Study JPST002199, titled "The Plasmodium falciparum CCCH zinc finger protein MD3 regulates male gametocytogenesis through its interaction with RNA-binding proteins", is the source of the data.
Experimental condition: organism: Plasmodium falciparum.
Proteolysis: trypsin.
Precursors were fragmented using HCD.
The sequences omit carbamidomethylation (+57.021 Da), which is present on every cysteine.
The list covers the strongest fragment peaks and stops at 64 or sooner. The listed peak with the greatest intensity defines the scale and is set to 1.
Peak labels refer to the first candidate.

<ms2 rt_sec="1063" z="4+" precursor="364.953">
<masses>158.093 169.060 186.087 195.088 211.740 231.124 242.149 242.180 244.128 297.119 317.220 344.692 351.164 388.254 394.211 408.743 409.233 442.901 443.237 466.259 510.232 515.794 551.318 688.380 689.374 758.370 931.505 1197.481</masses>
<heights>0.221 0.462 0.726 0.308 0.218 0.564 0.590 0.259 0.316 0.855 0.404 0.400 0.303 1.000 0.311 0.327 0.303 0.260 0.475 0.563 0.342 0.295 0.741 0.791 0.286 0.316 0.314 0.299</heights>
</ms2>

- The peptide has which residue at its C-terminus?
  It is lysine (K).

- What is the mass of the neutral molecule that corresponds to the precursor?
  1455.783 Da, where the mass equals 4 times (m/z − 1.00728).

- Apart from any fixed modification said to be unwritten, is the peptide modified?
  No, none.

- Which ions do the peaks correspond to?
  y3 +GLK 317.22; y4 +A 388.25; y5 +Y 551.32; y6 +H 688.38; y6^2+ 344.69; y7^2+ +K 408.74; y8 +D 931.51; y8^2+ 466.26; y9^2+ +V 515.79; b2 +LQ 242.15; int QG-CO 158.09; int QG 186.09; int DK 244.13

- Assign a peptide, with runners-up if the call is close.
  LQGQVDKHYAGLK
Reliability: high, 99%

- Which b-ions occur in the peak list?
  b2.